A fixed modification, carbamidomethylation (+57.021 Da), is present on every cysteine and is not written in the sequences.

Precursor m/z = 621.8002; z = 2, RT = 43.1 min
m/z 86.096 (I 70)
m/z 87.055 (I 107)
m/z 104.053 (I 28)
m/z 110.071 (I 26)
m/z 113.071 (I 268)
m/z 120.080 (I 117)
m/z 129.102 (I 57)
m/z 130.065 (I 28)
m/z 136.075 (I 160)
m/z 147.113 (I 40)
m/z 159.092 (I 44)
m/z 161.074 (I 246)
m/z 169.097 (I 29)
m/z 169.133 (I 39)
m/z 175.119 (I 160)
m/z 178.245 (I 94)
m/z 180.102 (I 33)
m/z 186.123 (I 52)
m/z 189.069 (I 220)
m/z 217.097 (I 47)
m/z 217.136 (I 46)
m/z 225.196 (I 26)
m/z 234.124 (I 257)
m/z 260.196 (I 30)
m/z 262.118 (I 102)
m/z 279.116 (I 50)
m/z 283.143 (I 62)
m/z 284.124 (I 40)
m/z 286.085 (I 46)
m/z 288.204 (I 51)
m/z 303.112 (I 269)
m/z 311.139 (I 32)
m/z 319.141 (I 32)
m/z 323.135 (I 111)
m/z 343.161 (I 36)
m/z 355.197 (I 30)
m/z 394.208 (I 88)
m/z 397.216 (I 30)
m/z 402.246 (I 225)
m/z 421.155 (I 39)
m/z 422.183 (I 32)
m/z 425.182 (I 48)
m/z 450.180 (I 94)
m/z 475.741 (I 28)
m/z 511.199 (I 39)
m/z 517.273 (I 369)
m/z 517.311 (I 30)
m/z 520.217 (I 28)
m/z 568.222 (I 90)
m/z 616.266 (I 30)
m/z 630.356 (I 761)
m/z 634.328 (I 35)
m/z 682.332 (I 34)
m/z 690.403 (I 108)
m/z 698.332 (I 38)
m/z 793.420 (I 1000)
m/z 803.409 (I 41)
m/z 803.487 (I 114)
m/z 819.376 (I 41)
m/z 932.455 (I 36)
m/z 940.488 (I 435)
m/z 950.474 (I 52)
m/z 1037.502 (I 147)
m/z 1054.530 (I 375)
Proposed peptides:
1. GMNFYLDNIR (confidence 0.99)
Matched intensity: 73%
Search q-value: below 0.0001
Ion assignments:
m/z 86.096 (I 70) imm. L/I
m/z 87.055 (I 107) imm. N
m/z 104.053 (I 28) imm. M
m/z 110.071 (I 26) ?
m/z 113.071 (I 268) ?
m/z 120.080 (I 117) imm. F
m/z 129.102 (I 57) ?
m/z 130.065 (I 28) ?
m/z 136.075 (I 160) imm. Y
m/z 147.113 (I 40) ?
m/z 159.092 (I 44) ?
m/z 161.074 (I 246) a2
m/z 169.097 (I 29) ?
m/z 169.133 (I 39) ?
m/z 175.119 (I 160) y1
m/z 178.245 (I 94) ?
m/z 180.102 (I 33) ?
m/z 186.123 (I 52) ?
m/z 189.069 (I 220) b2
m/z 217.097 (I 47) ?
m/z 217.136 (I 46) ?
m/z 225.196 (I 26) ?
m/z 234.124 (I 257) NF-CO internal
m/z 260.196 (I 30) ?
m/z 262.118 (I 102) NF internal
m/z 279.116 (I 50) ?
m/z 283.143 (I 62) FY-CO internal
m/z 284.124 (I 40) ?
m/z 286.085 (I 46) b3-NH3
m/z 288.204 (I 51) y2
m/z 303.112 (I 269) b3
m/z 311.139 (I 32) FY internal
m/z 319.141 (I 32) ?
m/z 323.135 (I 111) ?
m/z 343.161 (I 36) LDN internal
m/z 355.197 (I 30) ?
m/z 394.208 (I 88) ?
m/z 397.216 (I 30) y6++
m/z 402.246 (I 225) y3
m/z 421.155 (I 39) ?
m/z 422.183 (I 32) a4
m/z 425.182 (I 48) NFY internal
m/z 450.180 (I 94) b4
m/z 475.741 (I 28) ?
m/z 511.199 (I 39) ?
m/z 517.273 (I 369) y4
m/z 517.311 (I 30) ?
m/z 520.217 (I 28) ?
m/z 568.222 (I 90) ?
m/z 616.266 (I 30) ?
m/z 630.356 (I 761) y5
m/z 634.328 (I 35) ?
m/z 682.332 (I 34) ?
m/z 690.403 (I 108) ?
m/z 698.332 (I 38) ?
m/z 793.420 (I 1000) y6
m/z 803.409 (I 41) ?
m/z 803.487 (I 114) ?
m/z 819.376 (I 41) ?
m/z 932.455 (I 36) ?
m/z 940.488 (I 435) y7
m/z 950.474 (I 52) ?
m/z 1037.502 (I 147) y8-NH3
m/z 1054.530 (I 375) y8

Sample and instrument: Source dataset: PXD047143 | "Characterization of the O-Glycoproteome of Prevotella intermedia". The sample originates from Prevotella intermedia ATCC 25611 = DSM 20706. Sample details: strain: ATCC 25611. The protease here was trypsin. Spectra were acquired on Orbitrap Fusion Lumos.